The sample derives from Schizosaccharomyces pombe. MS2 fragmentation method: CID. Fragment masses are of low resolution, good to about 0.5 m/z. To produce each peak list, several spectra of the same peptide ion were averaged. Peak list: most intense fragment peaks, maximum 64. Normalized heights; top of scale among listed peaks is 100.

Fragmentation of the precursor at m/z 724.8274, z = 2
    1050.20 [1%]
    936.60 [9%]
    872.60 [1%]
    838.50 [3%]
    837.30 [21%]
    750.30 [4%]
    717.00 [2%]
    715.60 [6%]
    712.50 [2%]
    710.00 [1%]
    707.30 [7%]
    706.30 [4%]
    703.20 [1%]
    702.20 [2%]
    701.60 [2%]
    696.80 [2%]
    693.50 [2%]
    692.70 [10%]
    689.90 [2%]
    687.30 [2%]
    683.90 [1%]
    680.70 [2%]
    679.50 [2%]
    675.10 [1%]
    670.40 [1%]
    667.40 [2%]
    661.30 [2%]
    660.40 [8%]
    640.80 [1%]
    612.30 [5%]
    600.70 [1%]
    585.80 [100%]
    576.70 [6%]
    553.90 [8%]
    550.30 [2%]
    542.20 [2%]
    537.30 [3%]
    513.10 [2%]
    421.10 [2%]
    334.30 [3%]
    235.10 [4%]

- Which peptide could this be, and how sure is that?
  #1 YDPHVSAEEVM[Oxidation]R 99%

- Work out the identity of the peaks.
  585.80 is y(10) 2+, 837.30 is y(7), 936.60 is y(8), 612.30 is b(5), 750.30 is y(6), 537.30 is y(9) 2+, 550.30 is y(4)

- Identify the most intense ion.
  What appears at m/z 585.80 is y(10) 2+, namely the last 10 residues (PHVSAEEVMR), charge 2+.

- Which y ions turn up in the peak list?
  y4, y6, y7, y8, y9 and y10.

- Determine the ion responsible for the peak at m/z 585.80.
  The annotation at m/z 585.80 is y(10) 2+, which stands for the last 10 residues (PHVSAEEVMR), charge 2+.

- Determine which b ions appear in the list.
  b5.